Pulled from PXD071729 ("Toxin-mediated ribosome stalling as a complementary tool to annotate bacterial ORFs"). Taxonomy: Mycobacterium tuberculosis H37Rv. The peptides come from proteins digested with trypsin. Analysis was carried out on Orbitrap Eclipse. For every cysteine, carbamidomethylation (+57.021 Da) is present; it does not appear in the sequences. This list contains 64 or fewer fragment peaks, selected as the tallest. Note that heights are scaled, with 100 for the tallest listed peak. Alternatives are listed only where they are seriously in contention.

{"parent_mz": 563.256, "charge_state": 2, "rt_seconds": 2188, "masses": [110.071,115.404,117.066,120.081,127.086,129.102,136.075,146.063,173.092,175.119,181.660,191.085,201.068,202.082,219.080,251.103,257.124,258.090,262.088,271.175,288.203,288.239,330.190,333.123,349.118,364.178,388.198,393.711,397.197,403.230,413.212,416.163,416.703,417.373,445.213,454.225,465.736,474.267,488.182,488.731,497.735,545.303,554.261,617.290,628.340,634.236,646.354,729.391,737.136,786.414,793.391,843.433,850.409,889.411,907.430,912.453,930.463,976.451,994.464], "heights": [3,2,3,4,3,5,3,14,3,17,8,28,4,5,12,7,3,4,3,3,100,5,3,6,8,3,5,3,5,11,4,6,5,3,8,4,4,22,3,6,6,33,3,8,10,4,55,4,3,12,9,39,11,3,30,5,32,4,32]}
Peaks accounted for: 175.12 [y1]; 288.20 [y2]; 403.23 [y3]; 474.27 [y4]; 545.30 [y5]; 646.35 [y6]; 793.39 [y7]; 397.20 [y7^2]; 850.41 [y8]; 907.43 [y9]; 994.46 [y10]; 497.74 [y10^2]; 219.08 [b2]; 333.12 [b4]; 271.18 [y2-NH3]; 628.34 [y6-H2O]; 729.39 [y7-CH4SO]; 786.41 [y8-CH4SO]; 416.70 [y8-H2O^2]; 843.43 [y9-CH4SO]; 445.21 [y9-H2O^2]; 930.46 [y10-CH4SO]; 976.45 [y10-H2O]; 465.74 [y10-CH4SO^2]; 488.73 [y10-H2O^2]; 201.07 [b2-H2O]; 258.09 [b3-H2O]; 416.16 [b5-CH4SO]; 634.24 [b7-H2O]; 191.09 [a2]; 173.09 [internal TA]; 202.08 [internal SGG]; 262.09 [internal GGM[Oxidation]]; 349.12 [internal SGGM[Oxidation]]
ID: MSGGM[Oxidation]TAADLR (almost certain)
Chemical formula: C43H76N14O17S2
Bonds covered: 10 of 10
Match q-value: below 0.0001
Order not fixed by the main ion series: none